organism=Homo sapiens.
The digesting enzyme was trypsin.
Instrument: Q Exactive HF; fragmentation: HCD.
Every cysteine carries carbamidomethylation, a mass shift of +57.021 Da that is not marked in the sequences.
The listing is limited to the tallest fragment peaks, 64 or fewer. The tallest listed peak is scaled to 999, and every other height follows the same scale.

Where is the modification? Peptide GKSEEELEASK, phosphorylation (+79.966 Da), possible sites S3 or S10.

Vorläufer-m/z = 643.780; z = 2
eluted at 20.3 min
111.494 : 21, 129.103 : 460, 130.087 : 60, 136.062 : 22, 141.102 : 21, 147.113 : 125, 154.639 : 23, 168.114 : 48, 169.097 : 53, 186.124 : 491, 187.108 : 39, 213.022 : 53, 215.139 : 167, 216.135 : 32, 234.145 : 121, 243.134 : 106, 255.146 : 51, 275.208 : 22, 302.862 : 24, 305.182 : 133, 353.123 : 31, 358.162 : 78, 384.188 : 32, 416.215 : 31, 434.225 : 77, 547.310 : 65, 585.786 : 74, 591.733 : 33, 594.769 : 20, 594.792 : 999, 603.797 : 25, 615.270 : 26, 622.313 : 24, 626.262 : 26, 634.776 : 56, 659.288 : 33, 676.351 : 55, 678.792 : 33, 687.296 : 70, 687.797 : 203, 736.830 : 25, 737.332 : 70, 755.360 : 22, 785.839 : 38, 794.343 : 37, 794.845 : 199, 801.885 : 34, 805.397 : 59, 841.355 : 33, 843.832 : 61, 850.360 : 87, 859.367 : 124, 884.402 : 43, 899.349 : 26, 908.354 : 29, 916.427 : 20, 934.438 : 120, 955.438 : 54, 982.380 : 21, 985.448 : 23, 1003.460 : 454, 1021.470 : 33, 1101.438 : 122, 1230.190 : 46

For y(2) at 234.145, y(3) at 305.182 and y(8) at 934.438, S3 gives a match and placement on S10 gives none. The answer is S3, corresponding to GKS[Phospho]EEELEASK.

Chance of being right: 0.99
Explained peaks: 594.79 = p-H3PO4++, 186.12 = b(2), 129.10 = y(1)-H2O, 1003.46 = y(9)-H3PO4, 215.14 = EL-CO internal, 305.18 = y(3), 147.11 = y(1), 1101.44 = y(9), 234.15 = y(2), 934.44 = y(8), 243.13 = EL internal, 434.23 = y(4), 547.31 = y(5), 130.09 = y(1)-NH3, 805.40 = y(7), 634.78 = p-H2O++, 676.35 = y(6), 955.44 = b(9)-H3PO4, 169.10 = b(2)-NH3, 255.15 = b(3)-H3PO4, 168.11 = b(2)-H2O, 884.40 = b(8)-H3PO4, 216.14 = y(2)-H2O, 384.19 = b(4)-H3PO4, 416.22 = y(4)-H2O, 353.12 = b(3), 615.27 = y(10)++, 755.36 = b(7)-H3PO4, 982.38 = b(8), 916.43 = y(8)-H2O